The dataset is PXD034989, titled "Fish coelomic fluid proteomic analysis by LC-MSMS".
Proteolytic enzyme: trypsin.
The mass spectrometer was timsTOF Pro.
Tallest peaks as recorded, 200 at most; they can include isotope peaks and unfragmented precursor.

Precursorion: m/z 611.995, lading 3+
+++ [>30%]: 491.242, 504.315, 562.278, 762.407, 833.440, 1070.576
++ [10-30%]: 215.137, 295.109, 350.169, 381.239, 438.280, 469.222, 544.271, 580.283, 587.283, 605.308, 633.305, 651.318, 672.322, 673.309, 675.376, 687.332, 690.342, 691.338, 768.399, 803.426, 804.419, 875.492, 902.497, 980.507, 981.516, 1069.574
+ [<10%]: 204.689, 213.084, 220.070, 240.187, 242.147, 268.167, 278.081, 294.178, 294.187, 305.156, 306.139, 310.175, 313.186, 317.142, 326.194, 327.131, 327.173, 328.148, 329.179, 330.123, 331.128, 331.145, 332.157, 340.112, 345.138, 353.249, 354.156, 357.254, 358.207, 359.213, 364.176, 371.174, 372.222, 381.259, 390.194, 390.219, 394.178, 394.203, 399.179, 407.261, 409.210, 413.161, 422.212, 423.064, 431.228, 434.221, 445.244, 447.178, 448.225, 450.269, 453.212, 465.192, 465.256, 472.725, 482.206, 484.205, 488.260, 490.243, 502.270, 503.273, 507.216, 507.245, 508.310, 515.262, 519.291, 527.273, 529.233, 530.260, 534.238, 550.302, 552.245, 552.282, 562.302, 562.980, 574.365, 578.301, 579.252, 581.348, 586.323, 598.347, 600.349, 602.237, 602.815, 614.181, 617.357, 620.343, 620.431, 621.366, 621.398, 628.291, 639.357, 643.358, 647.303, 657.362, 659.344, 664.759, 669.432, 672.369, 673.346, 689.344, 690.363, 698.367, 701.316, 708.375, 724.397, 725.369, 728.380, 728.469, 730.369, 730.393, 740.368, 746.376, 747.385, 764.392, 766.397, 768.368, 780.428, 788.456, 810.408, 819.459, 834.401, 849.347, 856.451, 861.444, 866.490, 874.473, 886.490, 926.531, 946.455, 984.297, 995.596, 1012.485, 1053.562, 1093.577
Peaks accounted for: 434.221 -> y4, 491.242 -> y5 +G, 562.278 -> y6 +A, 690.342 -> y7 +Q, 803.426 -> y8 +I, 902.497 -> y9 +V, 1070.576 -> y11 +PA, 350.169 -> b3 +SVY, 580.283 -> b5 +MV, 651.318 -> b6 +A, 764.392 -> b7 +I, 861.444 -> b8 +P, 329.179 -> y3-H2O, 544.271 -> y6-H2O, 672.322 -> y7-H2O, 673.309 -> y7-NH3, 1053.562 -> y11-NH3, 527.273 -> y11-NH3 2+, 332.157 -> b3-H2O, 633.305 -> b6-H2O, 746.376 -> b7-H2O, 552.282 -> a5, 313.186 -> internal-IQA, 345.138 -> internal-AGSE, 394.178 -> internal-VYM, 747.385 -> b7-H2O iso1
Suggested sequence: SVYMVAIPAVIQAGSEAK (0.99)
Calculated monoisotopic mass: 1832.9706 Da
Share of listed intensity explained: 24%
Bonds covered: 11 of 17
Protein match: Alpha-2-macroglobulin-like (A0A8C7TLC0)
Neutral mass: 1832.963 Da
Stretches of unproven order: S1-Y3, M4-V5, S15-K18